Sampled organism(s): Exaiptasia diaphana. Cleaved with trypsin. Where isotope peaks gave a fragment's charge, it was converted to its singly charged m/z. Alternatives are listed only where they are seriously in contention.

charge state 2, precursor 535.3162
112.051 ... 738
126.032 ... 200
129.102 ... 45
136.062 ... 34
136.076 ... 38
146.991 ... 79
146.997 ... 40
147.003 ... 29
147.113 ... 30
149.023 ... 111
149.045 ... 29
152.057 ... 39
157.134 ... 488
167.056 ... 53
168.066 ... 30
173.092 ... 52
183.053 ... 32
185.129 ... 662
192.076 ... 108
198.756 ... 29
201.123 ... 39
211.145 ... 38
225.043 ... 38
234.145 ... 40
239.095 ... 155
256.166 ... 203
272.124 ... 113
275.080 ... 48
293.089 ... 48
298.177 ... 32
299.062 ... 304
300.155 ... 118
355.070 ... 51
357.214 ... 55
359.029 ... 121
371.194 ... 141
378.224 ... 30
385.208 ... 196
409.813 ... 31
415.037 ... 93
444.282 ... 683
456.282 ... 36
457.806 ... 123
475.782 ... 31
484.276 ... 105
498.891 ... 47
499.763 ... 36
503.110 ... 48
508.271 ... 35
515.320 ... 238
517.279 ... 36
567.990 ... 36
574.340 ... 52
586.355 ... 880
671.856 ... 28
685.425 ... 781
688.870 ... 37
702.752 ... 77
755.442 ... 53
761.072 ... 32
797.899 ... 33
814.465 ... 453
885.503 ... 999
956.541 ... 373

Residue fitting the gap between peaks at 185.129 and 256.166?
Subtraction gives 71.037, which matches the residue mass of alanine (A) (71.037).

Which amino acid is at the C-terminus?
Lysine, symbol K.

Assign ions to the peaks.
* 147.113 = y1 +K
* 234.145 = y2 +S
* 444.282 = y4 +PL
* 515.320 = y5 +A
* 586.355 = y6 +A
* 685.425 = y7 +V
* 814.465 = y8 +E
* 885.503 = y9 +A
* 956.541 = y10 +A
* 185.129 = b2 +LA
* 256.166 = b3 +A
* 385.208 = b4 +E
* 484.276 = b5 +V
* 129.102 = y1-H2O
* 157.134 = a2
* 357.214 = a4
* 456.282 = a5
* 201.123 = internal-LS
* 211.145 = internal-PL
* 272.124 = internal-AAE
* 298.177 = internal-PLS
* 300.155 = internal-AEV
* 371.194 = internal-AAEV

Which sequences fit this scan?
LAAEVAAPLSK - 0.99

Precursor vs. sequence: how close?
The expected m/z is 535.3162, making the error -0.1 ppm.

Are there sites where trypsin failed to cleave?
Zero.

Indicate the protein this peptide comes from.
Band 7 domain-containing protein (A0A913WYE1), residues 367 to 377.

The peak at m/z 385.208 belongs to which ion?
m/z 385.208 represents b4, namely the first 4 residues (LAAE), charge 1+.